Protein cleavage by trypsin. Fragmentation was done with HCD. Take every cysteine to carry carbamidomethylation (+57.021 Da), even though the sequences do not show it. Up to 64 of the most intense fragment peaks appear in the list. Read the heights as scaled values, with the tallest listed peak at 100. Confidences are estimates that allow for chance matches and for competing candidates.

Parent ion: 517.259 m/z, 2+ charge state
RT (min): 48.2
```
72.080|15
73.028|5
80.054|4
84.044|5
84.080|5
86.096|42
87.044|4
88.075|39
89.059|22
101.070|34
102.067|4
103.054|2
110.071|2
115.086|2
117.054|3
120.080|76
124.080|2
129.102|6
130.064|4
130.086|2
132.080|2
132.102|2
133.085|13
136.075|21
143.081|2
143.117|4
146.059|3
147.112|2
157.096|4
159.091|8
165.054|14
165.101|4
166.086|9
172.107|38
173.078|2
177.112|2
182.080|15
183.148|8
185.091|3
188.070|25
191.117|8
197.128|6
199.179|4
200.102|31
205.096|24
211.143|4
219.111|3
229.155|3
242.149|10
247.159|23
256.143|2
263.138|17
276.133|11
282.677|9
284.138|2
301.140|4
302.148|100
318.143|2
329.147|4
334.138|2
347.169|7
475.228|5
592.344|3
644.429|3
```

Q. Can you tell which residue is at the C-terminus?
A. Tryptophan, W.

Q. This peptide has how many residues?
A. 9 amino acid residues.

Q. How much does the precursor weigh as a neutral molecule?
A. Mass (neutral) 1032.503 Da, computed as (m/z − 1.00728) × 2.

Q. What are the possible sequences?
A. QAFQIGSPW, 0.85; alternatively AQFQIGSPW, 0.05
The peaks leave doubt about the order of one residue pair.

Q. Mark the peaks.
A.
mz,ion
302.148,y2
120.080,immonium F
86.096,immonium L/I
172.107,a2
101.070,a1
200.102,b2
205.096,y1
276.133,FQ internal
242.149,QI internal
191.117,AF-CO internal
159.091,immonium W
347.169,b3
475.228,b4
84.044,immonium Q-NH3
157.096,SP-CO internal
185.091,SP internal
219.111,AF internal
284.138,y2-H2O

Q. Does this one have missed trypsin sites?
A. It has none.

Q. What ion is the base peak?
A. The signal at m/z 302.148 is annotated y2: the last 2 residues (PW), charge 1+.